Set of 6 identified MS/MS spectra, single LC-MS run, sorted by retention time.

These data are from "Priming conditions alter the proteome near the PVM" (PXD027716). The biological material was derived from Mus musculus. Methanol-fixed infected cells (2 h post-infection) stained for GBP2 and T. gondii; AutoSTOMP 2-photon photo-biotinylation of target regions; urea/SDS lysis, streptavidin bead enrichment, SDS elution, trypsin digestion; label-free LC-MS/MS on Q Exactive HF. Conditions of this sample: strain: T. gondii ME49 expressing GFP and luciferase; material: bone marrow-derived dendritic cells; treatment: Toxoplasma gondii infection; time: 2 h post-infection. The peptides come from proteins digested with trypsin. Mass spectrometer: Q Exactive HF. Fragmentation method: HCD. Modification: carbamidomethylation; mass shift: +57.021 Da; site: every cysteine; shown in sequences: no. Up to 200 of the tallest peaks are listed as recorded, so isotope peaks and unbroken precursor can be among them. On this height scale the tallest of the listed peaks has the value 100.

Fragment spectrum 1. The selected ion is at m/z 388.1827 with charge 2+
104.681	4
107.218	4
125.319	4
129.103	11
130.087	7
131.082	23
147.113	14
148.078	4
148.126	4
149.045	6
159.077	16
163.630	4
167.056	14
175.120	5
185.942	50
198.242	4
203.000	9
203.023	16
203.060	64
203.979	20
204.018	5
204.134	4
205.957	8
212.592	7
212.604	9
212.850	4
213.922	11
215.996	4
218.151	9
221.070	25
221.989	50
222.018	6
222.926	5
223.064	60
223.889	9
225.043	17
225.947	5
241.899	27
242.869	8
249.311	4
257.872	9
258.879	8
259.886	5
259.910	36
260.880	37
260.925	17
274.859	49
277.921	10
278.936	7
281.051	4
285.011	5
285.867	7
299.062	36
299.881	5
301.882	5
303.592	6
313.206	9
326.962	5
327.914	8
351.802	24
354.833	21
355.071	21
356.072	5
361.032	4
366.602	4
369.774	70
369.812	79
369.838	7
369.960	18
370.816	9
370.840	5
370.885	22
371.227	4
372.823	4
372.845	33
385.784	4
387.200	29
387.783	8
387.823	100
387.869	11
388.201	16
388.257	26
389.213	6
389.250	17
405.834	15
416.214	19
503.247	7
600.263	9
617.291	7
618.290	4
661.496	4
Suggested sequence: SANSPDGK
Assignment confidence: 90%
Alternative assignments: n/a
Elemental formula: C30H50N10O14
Precursor mass error: +0.1 ppm
Intensity explained: 8%
Protein's organism: Mus musculus
Fragment ions:
y1+	147.11
y2+	204.13
y4+	416.21
y5+	503.25
y6+	617.29
b2+	159.08
y1-H2O+	129.10
y1-NH3+	130.09
y6-NH3+	600.26
a2+	131.08
y6+ 13C	618.29

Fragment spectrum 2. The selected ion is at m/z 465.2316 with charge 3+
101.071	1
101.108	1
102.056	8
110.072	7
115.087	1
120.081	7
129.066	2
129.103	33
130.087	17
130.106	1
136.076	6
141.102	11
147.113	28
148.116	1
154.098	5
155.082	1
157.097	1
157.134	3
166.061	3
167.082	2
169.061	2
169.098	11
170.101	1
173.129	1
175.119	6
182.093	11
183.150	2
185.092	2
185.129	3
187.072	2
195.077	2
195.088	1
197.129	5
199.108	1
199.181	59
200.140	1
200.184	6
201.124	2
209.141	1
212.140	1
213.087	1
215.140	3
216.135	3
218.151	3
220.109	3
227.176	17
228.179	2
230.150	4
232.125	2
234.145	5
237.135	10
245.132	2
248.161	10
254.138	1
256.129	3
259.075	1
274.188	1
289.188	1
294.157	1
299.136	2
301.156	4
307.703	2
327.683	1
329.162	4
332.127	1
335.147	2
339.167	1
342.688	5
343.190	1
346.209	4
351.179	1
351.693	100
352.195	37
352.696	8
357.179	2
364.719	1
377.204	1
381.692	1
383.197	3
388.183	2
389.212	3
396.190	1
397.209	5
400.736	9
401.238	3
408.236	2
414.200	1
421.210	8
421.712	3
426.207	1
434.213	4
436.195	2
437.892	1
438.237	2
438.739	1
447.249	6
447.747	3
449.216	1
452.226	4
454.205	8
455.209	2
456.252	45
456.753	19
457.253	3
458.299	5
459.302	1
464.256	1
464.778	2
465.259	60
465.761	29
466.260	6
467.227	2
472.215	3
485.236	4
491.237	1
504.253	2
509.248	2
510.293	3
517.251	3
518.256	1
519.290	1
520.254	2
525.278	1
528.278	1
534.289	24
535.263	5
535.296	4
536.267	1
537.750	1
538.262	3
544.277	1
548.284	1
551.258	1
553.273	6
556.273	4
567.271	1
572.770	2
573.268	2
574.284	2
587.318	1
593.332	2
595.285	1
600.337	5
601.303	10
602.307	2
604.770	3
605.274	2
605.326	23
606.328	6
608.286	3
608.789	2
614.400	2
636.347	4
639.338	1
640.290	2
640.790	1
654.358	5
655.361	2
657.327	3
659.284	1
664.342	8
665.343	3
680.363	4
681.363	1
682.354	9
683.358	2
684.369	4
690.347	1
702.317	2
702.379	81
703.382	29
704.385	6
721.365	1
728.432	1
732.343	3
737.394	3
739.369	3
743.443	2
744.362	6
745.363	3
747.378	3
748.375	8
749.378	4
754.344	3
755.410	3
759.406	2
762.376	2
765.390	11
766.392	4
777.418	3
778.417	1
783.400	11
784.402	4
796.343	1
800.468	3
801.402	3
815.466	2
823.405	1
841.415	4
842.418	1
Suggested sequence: VHGGTTPSM(ox)IYSK
Assignment confidence: 99%
Alternative assignments: n/a
Elemental formula: C60H96N16O20S
Precursor mass error: +1.6 ppm
Intensity explained: 16%
Protein's organism: Mus musculus
Fragment ions:
y1+	147.11
y2+	234.15
y3+	397.21
y3++	199.11
y4+	510.29
y5+	657.33
y6+	744.36
y7+	841.42
y7++	421.21
b2+	237.14
b3+	294.16
b4+	351.18
b5+	452.23
b6+	553.27
y1-H2O+	129.10
y1-NH3+	130.09
y2-H2O+	216.14
y5-CH4SO+	593.33
y6-CH4SO+	680.36
y7-CH4SO+	777.42
y7-H2O+	823.41
y7-CH4SO++	389.21
b5-H2O+	434.21
b6-H2O+	535.26
a2+	209.14
a6+	525.28
K immonium	101.11
H immonium	110.07
Y immonium	136.08
y1-H2O+ 13C	130.11
y1+ 13C	148.12
y7++ 13C	421.71
b6-H2O+ 13C	536.27
y6-CH4SO+ 13C	681.36
y6+ 13C	745.36
y7-CH4SO+ 13C	778.42
y7+ 13C	842.42

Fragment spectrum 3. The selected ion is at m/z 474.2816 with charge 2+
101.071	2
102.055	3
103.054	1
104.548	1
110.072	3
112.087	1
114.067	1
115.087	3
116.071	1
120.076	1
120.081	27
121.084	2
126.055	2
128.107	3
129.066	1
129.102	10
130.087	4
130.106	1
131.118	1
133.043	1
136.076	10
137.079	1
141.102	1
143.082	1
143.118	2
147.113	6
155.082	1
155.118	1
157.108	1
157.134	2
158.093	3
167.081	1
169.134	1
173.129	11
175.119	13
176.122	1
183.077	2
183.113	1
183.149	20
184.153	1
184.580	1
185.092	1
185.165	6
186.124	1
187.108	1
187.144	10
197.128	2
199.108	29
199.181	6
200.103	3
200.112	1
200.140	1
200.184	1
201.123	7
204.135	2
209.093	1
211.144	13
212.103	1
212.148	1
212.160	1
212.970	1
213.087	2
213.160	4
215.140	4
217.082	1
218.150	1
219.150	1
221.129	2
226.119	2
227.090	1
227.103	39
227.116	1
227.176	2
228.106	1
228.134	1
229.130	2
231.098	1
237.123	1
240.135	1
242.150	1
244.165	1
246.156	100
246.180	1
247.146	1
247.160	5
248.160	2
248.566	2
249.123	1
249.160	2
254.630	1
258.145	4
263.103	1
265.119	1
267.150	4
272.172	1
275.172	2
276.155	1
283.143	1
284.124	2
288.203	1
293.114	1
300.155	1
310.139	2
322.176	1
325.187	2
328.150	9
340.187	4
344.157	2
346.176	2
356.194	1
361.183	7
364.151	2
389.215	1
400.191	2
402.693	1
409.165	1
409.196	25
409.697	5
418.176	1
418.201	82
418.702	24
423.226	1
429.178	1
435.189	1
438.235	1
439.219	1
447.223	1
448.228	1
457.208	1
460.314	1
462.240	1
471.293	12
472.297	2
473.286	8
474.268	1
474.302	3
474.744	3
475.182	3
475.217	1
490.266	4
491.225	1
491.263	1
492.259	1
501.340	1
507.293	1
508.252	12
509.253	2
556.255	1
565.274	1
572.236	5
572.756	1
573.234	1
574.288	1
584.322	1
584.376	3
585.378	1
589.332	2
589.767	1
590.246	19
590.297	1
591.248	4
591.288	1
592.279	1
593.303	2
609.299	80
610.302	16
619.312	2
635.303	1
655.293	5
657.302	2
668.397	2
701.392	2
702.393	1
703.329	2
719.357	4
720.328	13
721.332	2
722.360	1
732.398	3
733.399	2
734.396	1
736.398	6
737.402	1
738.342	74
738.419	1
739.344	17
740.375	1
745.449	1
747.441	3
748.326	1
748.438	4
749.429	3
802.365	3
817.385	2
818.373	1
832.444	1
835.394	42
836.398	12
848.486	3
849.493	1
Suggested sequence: VTYLPVQK
Assignment confidence: 90%
Alternative assignments: n/a
Elemental formula: C45H74N10O12
Precursor mass error: -0.1 ppm
Intensity explained: 8%
Protein's organism: Mus musculus
Fragment ions:
y1+	147.11
y2+	275.17
y4+	471.29
y5+	584.38
y6+	747.44
y7+	848.49
b2+	201.12
y1-H2O+	129.10
y1-NH3+	130.09
y2-NH3+	258.15
b2-H2O+	183.11
b3-H2O+	346.18
a2+	173.13
Q immonium	101.07
Y immonium	136.08
y1-H2O+ 13C	130.11
Y immonium 13C	137.08
y4+ 13C	472.30
y5+ 13C	585.38
y7+ 13C	849.49

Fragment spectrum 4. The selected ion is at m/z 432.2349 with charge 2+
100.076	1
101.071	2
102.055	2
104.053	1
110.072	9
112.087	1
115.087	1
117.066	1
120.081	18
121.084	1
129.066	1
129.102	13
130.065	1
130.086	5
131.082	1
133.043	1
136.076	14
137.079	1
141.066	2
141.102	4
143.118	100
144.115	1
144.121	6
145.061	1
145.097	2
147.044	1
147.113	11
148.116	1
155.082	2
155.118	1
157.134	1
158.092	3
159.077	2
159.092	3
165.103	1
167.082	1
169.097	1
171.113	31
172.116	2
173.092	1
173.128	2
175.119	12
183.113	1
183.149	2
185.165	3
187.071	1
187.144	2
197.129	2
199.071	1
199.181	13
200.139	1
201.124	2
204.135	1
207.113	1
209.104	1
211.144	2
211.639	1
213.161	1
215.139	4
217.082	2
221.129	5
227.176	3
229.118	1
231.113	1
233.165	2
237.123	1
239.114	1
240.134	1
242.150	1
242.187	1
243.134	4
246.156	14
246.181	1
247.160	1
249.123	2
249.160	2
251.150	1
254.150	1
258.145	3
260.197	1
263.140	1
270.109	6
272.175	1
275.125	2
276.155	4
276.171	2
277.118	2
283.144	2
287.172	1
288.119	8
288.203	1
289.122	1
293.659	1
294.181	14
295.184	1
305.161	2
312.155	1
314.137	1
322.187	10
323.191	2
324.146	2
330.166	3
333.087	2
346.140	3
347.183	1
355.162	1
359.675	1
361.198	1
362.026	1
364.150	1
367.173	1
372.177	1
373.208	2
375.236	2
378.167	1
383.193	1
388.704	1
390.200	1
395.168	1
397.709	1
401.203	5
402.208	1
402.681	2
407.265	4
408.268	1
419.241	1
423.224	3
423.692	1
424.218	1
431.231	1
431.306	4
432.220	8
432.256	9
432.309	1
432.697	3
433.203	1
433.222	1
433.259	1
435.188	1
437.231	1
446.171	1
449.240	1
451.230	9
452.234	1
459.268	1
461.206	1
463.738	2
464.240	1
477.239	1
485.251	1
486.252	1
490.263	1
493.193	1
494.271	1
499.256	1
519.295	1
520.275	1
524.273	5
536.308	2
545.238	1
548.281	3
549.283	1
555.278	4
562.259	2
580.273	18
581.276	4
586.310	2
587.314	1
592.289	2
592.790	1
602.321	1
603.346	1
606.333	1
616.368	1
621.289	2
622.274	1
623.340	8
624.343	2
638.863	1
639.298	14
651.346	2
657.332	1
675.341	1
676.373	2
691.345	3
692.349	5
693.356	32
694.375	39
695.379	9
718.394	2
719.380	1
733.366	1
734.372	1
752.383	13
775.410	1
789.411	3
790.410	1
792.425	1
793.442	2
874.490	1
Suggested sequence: AVIEEFR
Assignment confidence: 98%
Alternative assignments: n/a
Elemental formula: C39H62N10O12
Precursor mass error: +0.4 ppm
Intensity explained: 40%
Protein's organism: Mus musculus
Fragment ions:
y1+	175.12
y2+	322.19
y3+	451.23
y4+	580.27
y5+	693.36
y5++	347.18
y6+	792.43
b2+	171.11
y1-NH3+	158.09
y2-NH3+	305.16
y3-H2O+	433.22
y4-H2O+	562.26
y5-H2O+	675.34
b5-H2O+	524.27
a2+	143.12
int(VI-CO)	185.17
int(VI)	213.16
int(IE-CO)	215.14
int(IE)	243.13
int(EF-CO)	249.12
int(EF)	277.12
int(IEE)	372.18
E immonium	102.06
R-NH3 immonium	112.09
F immonium	120.08
F immonium 13C	121.08
a2+ 13C	144.12
b2+ 13C	172.12
y2+ 13C	323.19
y3+ 13C	452.23
y4+ 13C	581.28
Probable second peptide in the scan: AVASEIFK (2+, m/z 432.75): y1+ 147.11, b3+ 242.15, y2+ 294.18, y3+ 407.27, y4+ 536.31, y5+ 623.34, y6+ 694.38, y7+ 793.44

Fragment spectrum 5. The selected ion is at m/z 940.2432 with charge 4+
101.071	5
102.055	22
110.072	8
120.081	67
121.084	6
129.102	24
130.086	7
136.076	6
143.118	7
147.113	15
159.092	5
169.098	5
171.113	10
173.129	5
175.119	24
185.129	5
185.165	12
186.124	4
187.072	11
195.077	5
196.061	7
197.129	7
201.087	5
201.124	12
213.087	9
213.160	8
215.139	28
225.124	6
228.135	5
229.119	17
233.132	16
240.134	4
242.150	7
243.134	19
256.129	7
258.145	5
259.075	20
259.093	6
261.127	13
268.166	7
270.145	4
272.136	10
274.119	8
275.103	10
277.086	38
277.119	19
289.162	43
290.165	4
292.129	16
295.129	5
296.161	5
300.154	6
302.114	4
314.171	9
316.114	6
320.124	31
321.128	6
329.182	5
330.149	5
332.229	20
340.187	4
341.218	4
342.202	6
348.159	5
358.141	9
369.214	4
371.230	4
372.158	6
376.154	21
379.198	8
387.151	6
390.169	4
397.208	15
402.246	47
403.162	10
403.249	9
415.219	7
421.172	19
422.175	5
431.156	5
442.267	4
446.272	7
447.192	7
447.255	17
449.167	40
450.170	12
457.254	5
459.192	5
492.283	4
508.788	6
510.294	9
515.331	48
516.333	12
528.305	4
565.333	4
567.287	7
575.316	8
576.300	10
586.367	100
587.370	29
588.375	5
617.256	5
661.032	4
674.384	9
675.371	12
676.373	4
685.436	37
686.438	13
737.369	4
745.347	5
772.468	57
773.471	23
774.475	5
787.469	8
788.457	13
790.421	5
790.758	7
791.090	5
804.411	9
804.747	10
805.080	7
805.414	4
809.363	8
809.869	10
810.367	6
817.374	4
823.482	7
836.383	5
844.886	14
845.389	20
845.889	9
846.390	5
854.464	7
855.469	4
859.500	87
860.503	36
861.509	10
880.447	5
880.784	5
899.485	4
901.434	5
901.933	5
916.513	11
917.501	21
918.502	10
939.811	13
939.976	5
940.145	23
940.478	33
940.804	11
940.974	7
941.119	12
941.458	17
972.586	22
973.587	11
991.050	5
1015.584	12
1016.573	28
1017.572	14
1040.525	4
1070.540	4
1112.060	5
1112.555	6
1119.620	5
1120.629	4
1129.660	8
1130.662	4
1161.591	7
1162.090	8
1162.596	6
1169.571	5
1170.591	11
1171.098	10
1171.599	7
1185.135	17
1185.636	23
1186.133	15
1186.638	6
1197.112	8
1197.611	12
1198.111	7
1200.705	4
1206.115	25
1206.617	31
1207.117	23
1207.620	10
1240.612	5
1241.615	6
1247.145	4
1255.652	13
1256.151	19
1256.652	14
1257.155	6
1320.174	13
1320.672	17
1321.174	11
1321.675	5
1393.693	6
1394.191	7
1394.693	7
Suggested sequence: ELATLQQQSPEHSLTHPELTVAVEM(ox)LSSVALINR
Assignment confidence: 90%
Alternative assignments: n/a
Elemental formula: C162H269N45O55S
Precursor mass error: +2.1 ppm
Intensity explained: 56%
Protein's organism: Mus musculus
Fragment ions:
y1+	175.12
y2+	289.16
y3+	402.25
y4+	515.33
y5+	586.37
y6+	685.44
y7+	772.47
y8+	859.50
y9+	972.59
y10+	1119.62
b2+	243.13
b3+	314.17
b4+	415.22
b5+	528.31
b19++	1070.54
b21++	1170.59
b22++	1206.12
b22+++	804.41
b23++	1255.65
b24++	1320.17
b24+++	880.45
b25++	1393.69
y2-NH3+	272.14
b2-H2O+	225.12
b3-H2O+	296.16
b4-H2O+	397.21
b5-H2O+	510.29
b20-H2O++	1112.06
b21-H2O++	1161.59
b22-H2O++	1197.11
b23-NH3++	1247.15
a1+	102.06
a2+	215.14
int(VA-CO)	143.12
int(VA)	171.11
int(SL-CO)	173.13
int(LA)	185.13
int(SL)	201.12
int(IN)	228.14
int(VE)	229.12
int(M(ox)L-CO)	233.13
int(SVA-H2O)	240.13
int(LQ)	242.15
int(SVA)	258.15
int(EM(ox)-H2O)	259.08
int(M(ox)L)	261.13
int(EM(ox))	277.09
int(AVE)	300.15
int(M(ox)LS-H2O)	330.15
int(PEL)	340.19
int(LIN)	341.22
int(M(ox)LS)	348.16
int(VEM(ox)-H2O)	358.14
int(TVAV)	371.23
int(EM(ox)L-H2O)	372.16
int(VEM(ox))	376.15
int(EM(ox)L)	390.17
int(AVEM(ox))	447.19
Q immonium	101.07
H immonium	110.07
y2+ 13C	290.17
y3+ 13C	403.25
y4+ 13C	516.33
y5+ 13C	587.37
y5+ 13C2	588.38
y6+ 13C	686.44
y7+ 13C	773.47
y7+ 13C2	774.48
b22+++ 13C	804.75
b22+++ 13C2	805.08
b22+++ 13C3	805.41
y8+ 13C	860.50
y8+ 13C2	861.51
b24+++ 13C	880.78
y9+ 13C	973.59
b20-H2O++ 13C	1112.56
y10+ 13C	1120.63
b21-H2O++ 13C	1162.09
b21-H2O++ 13C2	1162.60
b21++ 13C	1171.10
b21++ 13C2	1171.60
b22-H2O++ 13C	1197.61
b22-H2O++ 13C2	1198.11
b22++ 13C	1206.62
b22++ 13C2	1207.12
b22++ 13C3	1207.62
b23++ 13C	1256.15
b23++ 13C2	1256.65
b23++ 13C3	1257.16
b24++ 13C	1320.67
b24++ 13C2	1321.17
b24++ 13C3	1321.68
b25++ 13C	1394.19
b25++ 13C2	1394.69

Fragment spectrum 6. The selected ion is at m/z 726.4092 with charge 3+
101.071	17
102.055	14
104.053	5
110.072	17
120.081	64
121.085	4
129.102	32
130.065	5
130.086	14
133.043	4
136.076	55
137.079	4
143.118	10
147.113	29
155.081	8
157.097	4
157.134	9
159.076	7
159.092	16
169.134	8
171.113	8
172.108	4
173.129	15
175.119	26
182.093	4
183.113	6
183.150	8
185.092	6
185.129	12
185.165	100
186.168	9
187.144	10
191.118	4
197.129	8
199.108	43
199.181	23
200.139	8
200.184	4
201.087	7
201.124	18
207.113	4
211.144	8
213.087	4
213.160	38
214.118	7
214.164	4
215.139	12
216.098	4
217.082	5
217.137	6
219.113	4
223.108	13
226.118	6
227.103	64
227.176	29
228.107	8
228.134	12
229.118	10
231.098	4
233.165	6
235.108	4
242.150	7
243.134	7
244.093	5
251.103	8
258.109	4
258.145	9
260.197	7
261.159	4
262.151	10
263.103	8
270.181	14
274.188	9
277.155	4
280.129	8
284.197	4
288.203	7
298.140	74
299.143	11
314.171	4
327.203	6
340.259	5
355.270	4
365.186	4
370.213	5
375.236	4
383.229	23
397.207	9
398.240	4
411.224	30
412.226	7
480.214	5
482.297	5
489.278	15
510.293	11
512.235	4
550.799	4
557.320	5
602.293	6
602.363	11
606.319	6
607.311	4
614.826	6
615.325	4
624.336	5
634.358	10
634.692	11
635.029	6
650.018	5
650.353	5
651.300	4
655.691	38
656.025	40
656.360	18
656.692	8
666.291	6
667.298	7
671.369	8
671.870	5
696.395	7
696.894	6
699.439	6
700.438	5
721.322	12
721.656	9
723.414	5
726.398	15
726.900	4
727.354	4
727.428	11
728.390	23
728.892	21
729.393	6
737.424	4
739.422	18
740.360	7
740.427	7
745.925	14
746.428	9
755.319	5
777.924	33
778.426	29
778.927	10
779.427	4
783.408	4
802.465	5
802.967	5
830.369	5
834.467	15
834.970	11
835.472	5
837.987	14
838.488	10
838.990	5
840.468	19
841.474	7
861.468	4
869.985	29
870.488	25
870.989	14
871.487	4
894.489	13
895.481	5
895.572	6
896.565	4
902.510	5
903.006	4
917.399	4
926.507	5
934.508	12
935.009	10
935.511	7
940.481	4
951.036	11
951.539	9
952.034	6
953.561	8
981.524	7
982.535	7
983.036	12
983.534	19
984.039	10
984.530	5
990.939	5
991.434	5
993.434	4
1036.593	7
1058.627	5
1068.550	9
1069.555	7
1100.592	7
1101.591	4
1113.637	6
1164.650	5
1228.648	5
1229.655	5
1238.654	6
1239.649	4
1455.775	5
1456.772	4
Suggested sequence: VIPEAIVNLQM(ox)LTHLNLSR
Assignment confidence: 99%
Alternative assignments: n/a
Elemental formula: C96H165N27O28S
Precursor mass error: +0.9 ppm
Intensity explained: 50%
Protein's organism: Mus musculus
Fragment ions:
y1+	175.12
y2+	262.15
y3+	375.24
y4+	489.28
y5+	602.36
y6+	739.42
y6++	370.21
y7+	840.47
y8+	953.56
y9+	1100.59
y9++	550.80
y10+	1228.65
y10++	614.83
y11++	671.37
y12+	1455.78
y12++	728.39
y13++	777.92
y14++	834.47
y15++	869.99
y16++	934.51
y17++	983.04
y17+++	655.69
b2+	213.16
b5+	510.29
y9-CH4SO+	1036.59
y10-CH4SO+	1164.65
y10-NH3++	606.32
y12-CH4SO++	696.40
y13-CH4SO++	745.93
y14-CH4SO++	802.47
y15-CH4SO++	837.99
y15-NH3++	861.47
y16-CH4SO++	902.51
y17-CH4SO++	951.04
a2+	185.17
a5+	482.30
int(PEA-H2O)	280.13
int(AIV)	284.20
int(PEA)	298.14
int(EAI)	314.17
int(IVN)	327.20
int(AIVN)	398.24
int(IPEA)	411.22
int(PEAIVN)	624.34
Q immonium	101.07
E immonium	102.06
M immonium	104.05
H immonium	110.07
a2+ 13C	186.17
b2+ 13C	214.16
int(PEA) 13C	299.14
int(IPEA) 13C	412.23
y10++ 13C	615.33
y17+++ 13C	656.03
y17+++ 13C2	656.36
y17+++ 13C3	656.69
y11++ 13C	671.87
y12-CH4SO++ 13C	696.89
y12++ 13C	728.89
y12++ 13C2	729.39
y6+ 13C	740.43
y13-CH4SO++ 13C	746.43
y13++ 13C	778.43
y13++ 13C2	778.93
y13++ 13C3	779.43
y14-CH4SO++ 13C	802.97
y14++ 13C	834.97
y14++ 13C2	835.47
y15-CH4SO++ 13C	838.49
y15-CH4SO++ 13C2	838.99
y7+ 13C	841.47
y15++ 13C	870.49
y15++ 13C2	870.99
y15++ 13C3	871.49
y16-CH4SO++ 13C	903.01
y16++ 13C	935.01
y16++ 13C2	935.51
y17-CH4SO++ 13C	951.54
y17-CH4SO++ 13C2	952.03
y17++ 13C	983.53
y17++ 13C2	984.04
y9+ 13C	1101.59
y10+ 13C	1229.66
y12+ 13C	1456.77